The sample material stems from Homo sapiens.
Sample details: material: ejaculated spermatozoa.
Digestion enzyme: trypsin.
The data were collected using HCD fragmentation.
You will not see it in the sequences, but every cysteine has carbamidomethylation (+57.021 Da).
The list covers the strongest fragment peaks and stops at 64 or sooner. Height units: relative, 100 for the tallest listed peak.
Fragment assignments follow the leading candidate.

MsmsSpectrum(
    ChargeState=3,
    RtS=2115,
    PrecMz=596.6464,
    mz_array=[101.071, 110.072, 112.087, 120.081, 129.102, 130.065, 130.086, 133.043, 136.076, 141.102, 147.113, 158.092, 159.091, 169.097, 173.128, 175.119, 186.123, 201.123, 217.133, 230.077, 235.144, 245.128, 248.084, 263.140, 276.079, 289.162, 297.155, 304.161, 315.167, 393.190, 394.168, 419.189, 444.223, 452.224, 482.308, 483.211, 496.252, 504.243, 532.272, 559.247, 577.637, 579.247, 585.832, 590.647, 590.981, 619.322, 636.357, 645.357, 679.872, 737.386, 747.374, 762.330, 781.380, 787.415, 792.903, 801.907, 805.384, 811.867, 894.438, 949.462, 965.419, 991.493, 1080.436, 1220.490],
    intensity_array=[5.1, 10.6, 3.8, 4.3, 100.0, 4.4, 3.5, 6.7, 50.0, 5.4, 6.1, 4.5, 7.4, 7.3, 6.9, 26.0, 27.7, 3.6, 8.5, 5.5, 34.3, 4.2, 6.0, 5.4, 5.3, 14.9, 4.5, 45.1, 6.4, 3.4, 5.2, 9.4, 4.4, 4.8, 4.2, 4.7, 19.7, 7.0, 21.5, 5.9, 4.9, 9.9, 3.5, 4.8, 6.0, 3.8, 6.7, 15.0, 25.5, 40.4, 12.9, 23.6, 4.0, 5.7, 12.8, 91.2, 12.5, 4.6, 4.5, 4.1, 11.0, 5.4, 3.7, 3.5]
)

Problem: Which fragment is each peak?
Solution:
m/z 175.12: y1 +R
m/z 289.16: y2 +N
m/z 585.83: y9(2+)
m/z 636.36: y10(2+) +T
m/z 679.87: y11(2+) +S
m/z 737.39: y12(2+) +D
m/z 801.91: y13(2+) +E
m/z 577.64: y14(3+) +K
m/z 186.12: b2 +GK
m/z 315.17: b3 +E
m/z 158.09: y1-17
m/z 792.90: y13-18(2+)
m/z 169.10: b2-17
m/z 297.16: b3-18
m/z 590.65: precursor-18(3+)
m/z 101.07: Imm-Q
m/z 112.09: Imm-R-17
m/z 590.98: precursor-18(3+)+i

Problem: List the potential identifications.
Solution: GKEDSTLQLLREENR 99%